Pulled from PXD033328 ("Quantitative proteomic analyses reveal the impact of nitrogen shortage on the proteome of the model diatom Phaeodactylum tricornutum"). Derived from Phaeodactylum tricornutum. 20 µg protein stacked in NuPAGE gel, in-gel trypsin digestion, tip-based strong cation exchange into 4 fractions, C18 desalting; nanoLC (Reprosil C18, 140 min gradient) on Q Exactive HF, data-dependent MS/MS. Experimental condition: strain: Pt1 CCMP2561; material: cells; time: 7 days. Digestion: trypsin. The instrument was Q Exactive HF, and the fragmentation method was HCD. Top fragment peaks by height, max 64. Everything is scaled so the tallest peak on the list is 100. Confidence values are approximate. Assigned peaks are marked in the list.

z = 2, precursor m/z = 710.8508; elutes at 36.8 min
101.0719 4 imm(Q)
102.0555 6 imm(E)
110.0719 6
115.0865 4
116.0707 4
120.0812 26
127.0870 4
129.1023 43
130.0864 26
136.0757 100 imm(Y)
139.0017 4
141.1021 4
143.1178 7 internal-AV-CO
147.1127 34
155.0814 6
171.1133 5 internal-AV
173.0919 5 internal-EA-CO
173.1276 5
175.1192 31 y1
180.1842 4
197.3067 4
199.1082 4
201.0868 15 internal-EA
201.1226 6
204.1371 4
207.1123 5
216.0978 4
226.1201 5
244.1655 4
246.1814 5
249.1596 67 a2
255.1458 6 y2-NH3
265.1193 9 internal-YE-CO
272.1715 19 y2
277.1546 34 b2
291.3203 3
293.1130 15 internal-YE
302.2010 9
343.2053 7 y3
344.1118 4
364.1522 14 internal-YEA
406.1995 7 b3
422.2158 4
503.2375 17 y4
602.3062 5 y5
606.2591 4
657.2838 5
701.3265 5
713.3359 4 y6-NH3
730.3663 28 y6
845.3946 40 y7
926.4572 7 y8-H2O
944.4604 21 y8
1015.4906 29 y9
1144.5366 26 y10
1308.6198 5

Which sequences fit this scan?
LYEAVDQVC(+57.02)APR (confident)

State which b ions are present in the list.
b2 and b3.

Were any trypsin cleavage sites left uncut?
The peptide contains none.

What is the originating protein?
WW domain-containing protein (PHATRDRAFT_47710, B7G4M2), residues 147 to 158.

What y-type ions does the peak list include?
y1, y2, y3, y4, y5, y6, y7, y8, y9 and y10.